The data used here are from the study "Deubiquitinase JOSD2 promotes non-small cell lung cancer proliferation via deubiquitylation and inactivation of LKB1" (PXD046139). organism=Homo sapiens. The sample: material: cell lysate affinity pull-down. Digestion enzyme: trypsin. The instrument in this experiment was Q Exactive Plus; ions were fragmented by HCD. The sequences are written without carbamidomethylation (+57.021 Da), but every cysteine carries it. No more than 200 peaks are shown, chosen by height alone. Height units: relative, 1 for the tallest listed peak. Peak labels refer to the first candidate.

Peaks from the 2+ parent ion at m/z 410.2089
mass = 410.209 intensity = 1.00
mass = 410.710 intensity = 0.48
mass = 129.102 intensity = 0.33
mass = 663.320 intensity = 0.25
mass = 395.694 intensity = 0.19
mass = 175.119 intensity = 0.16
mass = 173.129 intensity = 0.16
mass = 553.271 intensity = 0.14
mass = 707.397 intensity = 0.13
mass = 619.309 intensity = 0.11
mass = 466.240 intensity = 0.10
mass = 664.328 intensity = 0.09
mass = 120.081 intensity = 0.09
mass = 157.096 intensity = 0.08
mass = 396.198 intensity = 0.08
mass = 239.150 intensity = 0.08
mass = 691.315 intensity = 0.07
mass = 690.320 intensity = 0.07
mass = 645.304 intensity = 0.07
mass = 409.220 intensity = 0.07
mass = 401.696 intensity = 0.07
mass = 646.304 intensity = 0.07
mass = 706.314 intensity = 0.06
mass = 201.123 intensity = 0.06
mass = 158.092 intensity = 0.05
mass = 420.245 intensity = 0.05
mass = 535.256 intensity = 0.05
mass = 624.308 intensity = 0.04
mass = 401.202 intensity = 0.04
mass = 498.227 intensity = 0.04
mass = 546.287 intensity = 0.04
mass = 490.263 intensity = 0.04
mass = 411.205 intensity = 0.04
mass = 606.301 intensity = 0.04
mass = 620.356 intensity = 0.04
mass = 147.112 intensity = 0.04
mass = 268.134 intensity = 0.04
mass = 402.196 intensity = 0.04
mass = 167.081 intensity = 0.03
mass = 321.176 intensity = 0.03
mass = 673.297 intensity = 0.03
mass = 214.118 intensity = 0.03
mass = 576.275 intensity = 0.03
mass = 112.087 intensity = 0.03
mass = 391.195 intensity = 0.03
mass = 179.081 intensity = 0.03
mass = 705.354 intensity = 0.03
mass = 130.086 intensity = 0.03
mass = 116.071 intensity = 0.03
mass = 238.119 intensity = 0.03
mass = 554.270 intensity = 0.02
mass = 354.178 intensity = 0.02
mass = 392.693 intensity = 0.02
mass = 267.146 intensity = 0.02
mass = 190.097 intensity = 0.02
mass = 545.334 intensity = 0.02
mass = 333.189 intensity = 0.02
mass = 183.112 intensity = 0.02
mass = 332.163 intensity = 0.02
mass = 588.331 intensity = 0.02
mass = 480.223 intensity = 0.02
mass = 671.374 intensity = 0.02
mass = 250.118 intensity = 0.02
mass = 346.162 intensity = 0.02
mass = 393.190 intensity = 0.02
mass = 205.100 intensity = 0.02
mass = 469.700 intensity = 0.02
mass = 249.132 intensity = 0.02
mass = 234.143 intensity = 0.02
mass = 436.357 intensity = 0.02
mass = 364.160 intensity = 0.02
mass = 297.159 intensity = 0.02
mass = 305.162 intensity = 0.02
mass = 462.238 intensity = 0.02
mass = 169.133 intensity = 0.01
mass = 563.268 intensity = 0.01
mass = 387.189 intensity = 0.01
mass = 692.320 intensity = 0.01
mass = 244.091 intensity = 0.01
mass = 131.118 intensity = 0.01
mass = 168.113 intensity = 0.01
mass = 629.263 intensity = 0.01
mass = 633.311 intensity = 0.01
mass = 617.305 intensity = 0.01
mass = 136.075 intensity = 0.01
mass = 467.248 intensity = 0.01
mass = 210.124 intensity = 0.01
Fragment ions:
112.09  imm R-NH3
120.08  imm F
129.10  a(2)
157.10  b(2)
158.09  y(1)-NH3
175.12  y(1)
214.12  b(3)
267.15  b(4)-H2O
268.13  y(5) 2+
305.16  y(2)-NH3
332.16  y(7) 2+
354.18  b(5)
401.20  precursor-H2O 2+
401.70  precursor-NH3 2+
402.20  precursor-NH3 2+ M+1
410.21  precursor 2+
410.71  precursor 2+ M+1
466.24  y(4)
480.22  b(7)-H2O
498.23  b(7)
535.26  y(5)
606.30  y(6)
617.31  a(8)
645.30  b(8)
663.32  y(7)
664.33  y(7) M+1
What it could be:
1. GVGAS(-h2o)GSFR (confidence 30%)
2. anything else (confidence 70%)